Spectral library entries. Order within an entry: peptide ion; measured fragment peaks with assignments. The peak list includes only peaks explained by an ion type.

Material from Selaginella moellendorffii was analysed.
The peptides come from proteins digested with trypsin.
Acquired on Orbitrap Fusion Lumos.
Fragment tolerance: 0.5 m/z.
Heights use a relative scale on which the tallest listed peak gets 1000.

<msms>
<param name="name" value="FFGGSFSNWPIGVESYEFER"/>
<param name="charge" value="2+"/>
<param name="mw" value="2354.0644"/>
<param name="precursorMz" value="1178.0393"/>
<mz_array>827.52 830.67 959.57 960.64 1012.69 1013.70 1014.64 1030.76 1058.66 1115.74 1116.76 1223.87 1228.83 1240.77 1241.84 1325.91 1326.90 1379.83 1396.96 1397.98 1512.07 1513.06 1626.07 1627.09 1713.17 1714.15</mz_array>
<intensity_array>56 101 238 79 93 227 91 162 43 297 202 63 40 83 59 1000 721 47 64 44 157 161 91 59 65 75</intensity_array>
<annotation>"b8-NH3" "y6" "y7" "y7 isotope" "b9-H2O" "b9-NH3" "b9-NH3 isotope" "b9" "y8" "y9" "y9 isotope" "b11-NH3" "y10" "b11" "b11 isotope" "y11" "y11 isotope" "b13-NH3" "b13" "b13 isotope" "y12" "y12 isotope" "y13" "y13 isotope" "y14" "y14 isotope"</annotation>
</msms>
Estimated confidence: high

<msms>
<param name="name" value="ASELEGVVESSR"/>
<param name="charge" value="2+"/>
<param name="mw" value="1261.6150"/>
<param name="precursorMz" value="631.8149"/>
<mz_array>288.22 349.27 401.37 478.35 479.35 512.41 530.38 531.56 553.15 569.48 577.42 578.44 587.43 623.08 668.56 676.58 686.52 687.55 733.57 734.58 767.57 785.63 786.59 862.62 863.65 914.65 915.64 975.71 976.75 1001.67</mz_array>
<intensity_array>58 187 119 448 87 113 353 71 167 62 869 206 107 602 159 142 602 151 1000 306 59 343 112 699 251 279 112 220 102 103</intensity_array>
<annotation>"b3" "y3" "b4" "y4" "y4 isotope" "b5-H2O" "b5" "b5 isotope" "y10++" "b6-H2O" "y5" "y5 isotope" "b6" "p-H2O++" "b7-H2O" "y6" "b7" "b7 isotope" "y7" "y7 isotope" "b8-H2O" "b8" "b8 isotope" "y8" "y8 isotope" "b9" "b9 isotope" "y9" "y9 isotope" "b10"</annotation>
</msms>
Estimated confidence: high

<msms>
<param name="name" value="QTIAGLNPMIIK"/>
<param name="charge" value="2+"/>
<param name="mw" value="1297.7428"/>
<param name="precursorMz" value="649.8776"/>
<mz_array>454.42 455.43 567.51 601.59 641.17 715.59 716.59 828.70 885.72 886.74 956.75 1022.69 1069.85</mz_array>
<intensity_array>84 31 48 64 1000 129 29 40 121 54 116 35 38</intensity_array>
<annotation>"b5-NH3" "b5-NH3 isotope" "b6-NH3" "y5" "p-H2O++" "y6" "y6 isotope" "y7" "y8" "y8 isotope" "y9" "b10-NH3" "y10"</annotation>
</msms>
Estimated confidence: high

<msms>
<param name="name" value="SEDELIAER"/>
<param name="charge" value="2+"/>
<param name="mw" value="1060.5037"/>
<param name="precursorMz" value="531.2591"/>
<mz_array>375.30 423.35 461.23 488.42 522.56 556.35 574.42 575.42 601.44 669.41 687.46 688.53 730.56 758.54 845.62 846.60</mz_array>
<intensity_array>170 36 41 143 1000 54 87 41 85 39 107 41 54 37 248 90</intensity_array>
<annotation>"y3" "y7++" "b4" "y4" "p-H2O++" "b5-H2O" "b5" "b5 isotope" "y5" "b6-H2O" "b6" "b6 isotope" "y6" "b7" "y7" "y7 isotope"</annotation>
</msms>
Estimated confidence: high